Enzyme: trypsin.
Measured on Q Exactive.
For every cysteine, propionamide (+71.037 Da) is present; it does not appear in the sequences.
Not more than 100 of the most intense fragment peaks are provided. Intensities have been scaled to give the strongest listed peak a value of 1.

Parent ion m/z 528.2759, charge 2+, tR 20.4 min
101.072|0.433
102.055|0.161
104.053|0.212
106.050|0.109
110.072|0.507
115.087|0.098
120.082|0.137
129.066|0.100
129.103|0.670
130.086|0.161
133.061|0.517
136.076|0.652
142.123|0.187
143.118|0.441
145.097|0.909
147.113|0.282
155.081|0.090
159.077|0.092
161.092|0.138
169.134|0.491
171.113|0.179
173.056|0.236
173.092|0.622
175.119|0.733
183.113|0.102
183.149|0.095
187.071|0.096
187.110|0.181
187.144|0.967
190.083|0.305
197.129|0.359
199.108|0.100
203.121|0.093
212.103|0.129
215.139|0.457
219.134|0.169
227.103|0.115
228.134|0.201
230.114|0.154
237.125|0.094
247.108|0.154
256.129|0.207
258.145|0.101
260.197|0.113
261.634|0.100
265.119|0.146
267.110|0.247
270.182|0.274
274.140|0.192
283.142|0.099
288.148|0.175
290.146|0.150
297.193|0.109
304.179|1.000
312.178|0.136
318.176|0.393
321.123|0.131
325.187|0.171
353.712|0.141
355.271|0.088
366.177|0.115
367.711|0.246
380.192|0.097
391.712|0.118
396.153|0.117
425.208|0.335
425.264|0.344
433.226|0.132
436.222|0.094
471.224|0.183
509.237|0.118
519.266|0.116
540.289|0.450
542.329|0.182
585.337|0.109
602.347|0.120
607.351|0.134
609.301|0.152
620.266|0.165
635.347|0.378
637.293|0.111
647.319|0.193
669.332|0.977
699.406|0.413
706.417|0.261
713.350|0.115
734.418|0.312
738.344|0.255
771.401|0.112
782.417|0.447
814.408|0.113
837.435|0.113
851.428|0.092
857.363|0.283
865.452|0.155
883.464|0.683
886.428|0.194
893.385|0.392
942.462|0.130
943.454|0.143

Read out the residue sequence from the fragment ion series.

The precursor appears at m/z 528.2759 with charge 2+; its neutral mass is 1054.537 Da.

The y-ion series, read from the C-terminus, with a start of 19.018 (water plus a proton):
y1 175.119: +156.101 = R
y2 312.178: +137.059 = H
y3 425.264: +113.086 = L/I
y4 540.289: +115.025 = D
y5 669.332: +129.043 = E
y6 782.417: +113.085 = L/I
y7 883.464: +101.047 = T
Subtract the last y ion from the whole peptide (MH+): 172.08 = a mass that would fit A + T

b series (read from the N-terminus; start 1.007, a proton):
b2 173.092: +172.085 = a mass that would fit A + T
b3 274.140: +101.048 = T

Together the steps give (172.085 Da)TLEDLHR, with each open stretch written as its mass. Leu and Ile weigh the same, so both are written L.

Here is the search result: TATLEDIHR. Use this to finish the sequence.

Gap 172.085 -> TA (172.085)
Calculated mass 1054.541 Da; observed 1054.537 Da.

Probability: 90%
Ion assignments: y5 at 669.332, a2 at 145.097, y1 at 175.119, y7 at 883.464, b2 at 173.092, imm(H) at 110.072, y4 at 540.289, y6 at 782.417, y3 at 425.264, b3-H2O at 256.129, b3 at 274.140, imm(E) at 102.055, y7-H2O at 865.452, y2 at 312.178, y7-H2O++ at 433.226, y6++ at 391.712, int DIH at 366.177, b2-H2O at 155.081